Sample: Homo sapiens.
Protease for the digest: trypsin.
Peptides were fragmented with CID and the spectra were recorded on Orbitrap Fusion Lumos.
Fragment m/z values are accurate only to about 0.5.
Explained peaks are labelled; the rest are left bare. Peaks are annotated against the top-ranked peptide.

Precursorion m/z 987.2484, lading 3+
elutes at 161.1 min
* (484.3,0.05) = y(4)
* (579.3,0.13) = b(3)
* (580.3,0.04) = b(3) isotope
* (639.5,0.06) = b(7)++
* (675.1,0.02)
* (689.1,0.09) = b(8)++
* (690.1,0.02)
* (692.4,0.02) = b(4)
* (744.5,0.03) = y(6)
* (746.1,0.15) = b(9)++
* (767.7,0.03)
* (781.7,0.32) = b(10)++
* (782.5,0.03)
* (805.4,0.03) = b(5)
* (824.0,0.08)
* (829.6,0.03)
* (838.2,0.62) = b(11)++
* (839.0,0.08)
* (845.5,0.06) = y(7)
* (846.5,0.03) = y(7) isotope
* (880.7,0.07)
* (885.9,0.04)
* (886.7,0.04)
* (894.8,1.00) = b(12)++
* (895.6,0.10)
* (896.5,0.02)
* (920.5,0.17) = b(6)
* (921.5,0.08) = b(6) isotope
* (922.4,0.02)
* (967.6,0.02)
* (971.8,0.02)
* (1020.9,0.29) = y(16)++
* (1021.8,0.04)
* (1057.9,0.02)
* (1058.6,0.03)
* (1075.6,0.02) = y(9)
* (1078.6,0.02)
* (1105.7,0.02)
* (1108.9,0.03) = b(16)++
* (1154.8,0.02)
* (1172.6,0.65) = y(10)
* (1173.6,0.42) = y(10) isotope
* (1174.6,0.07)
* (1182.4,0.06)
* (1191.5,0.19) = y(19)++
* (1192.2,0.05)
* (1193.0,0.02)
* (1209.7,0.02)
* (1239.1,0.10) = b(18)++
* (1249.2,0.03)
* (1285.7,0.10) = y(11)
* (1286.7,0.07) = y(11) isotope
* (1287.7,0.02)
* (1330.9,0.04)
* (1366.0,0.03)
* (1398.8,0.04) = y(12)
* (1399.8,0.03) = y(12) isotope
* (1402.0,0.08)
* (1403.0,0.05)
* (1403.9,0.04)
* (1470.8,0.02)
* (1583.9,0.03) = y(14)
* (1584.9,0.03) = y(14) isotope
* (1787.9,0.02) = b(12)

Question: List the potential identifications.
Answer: (+229.16)-AYDLLDK(+229.16)VNALLPTETFIPVIR [near certain]

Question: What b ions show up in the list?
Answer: b3, b4, b5, b6, b7, b8, b9, b10, b11, b12, b16 and b18.

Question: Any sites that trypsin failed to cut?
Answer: 1 altogether: after K7.

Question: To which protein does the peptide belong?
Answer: HEAT repeat-containing protein 1 (HEATR1, Q9H583), residues 1584 to 1605.